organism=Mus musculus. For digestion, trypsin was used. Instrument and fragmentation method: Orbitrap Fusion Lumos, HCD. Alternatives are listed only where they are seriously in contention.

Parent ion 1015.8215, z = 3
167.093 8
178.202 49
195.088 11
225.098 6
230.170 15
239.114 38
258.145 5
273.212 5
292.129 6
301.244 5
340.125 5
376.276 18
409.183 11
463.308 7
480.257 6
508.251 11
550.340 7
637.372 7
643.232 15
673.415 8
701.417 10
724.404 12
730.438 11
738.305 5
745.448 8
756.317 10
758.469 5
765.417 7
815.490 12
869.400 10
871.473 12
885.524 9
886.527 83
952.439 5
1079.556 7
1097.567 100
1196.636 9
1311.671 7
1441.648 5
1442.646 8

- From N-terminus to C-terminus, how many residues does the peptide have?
  26 amino acid residues.

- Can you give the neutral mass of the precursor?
  Take the m/z, subtract 1.00728, multiply what remains by 3, and you get 3044.443 Da.

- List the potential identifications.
  1. THSDSDILTNIEDPSSHVPEFSSSSK(+229.16) (confident)

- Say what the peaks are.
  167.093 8 unassigned
178.202 49 unassigned
195.088 11 unassigned
225.098 6 internal-HS
230.170 15 whole tag
239.114 38 b2
258.145 5 unassigned
273.212 5 unassigned
292.129 6 unassigned
301.244 5 unassigned
340.125 5 internal-HSD
376.276 18 y1
409.183 11 internal-PSSH
463.308 7 y2
480.257 6 unassigned
508.251 11 internal-PSSHV
550.340 7 y3
637.372 7 y4
643.232 15 b6
673.415 8 unassigned
701.417 10 unassigned
724.404 12 y5
730.438 11 unassigned
738.305 5 b7-H2O
745.448 8 unassigned
756.317 10 b7
758.469 5 unassigned
765.417 7 unassigned
815.490 12 unassigned
869.400 10 b8
871.473 12 y6
885.524 9 unassigned
886.527 83 unassigned
952.439 5 b9-H2O
1079.556 7 y8-H2O
1097.567 100 y8
1196.636 9 y9
1311.671 7 unassigned
1441.648 5 b13
1442.646 8 b13 isotope

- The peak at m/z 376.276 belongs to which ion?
  Assignment for m/z 376.276: y1, i.e. the last residue (K), charge 1+.

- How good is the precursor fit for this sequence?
  The error is +0.4 ppm, given a calculated m/z of 1015.8211.

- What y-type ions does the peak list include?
  y1, y2, y3, y4, y5, y6, y8 and y9.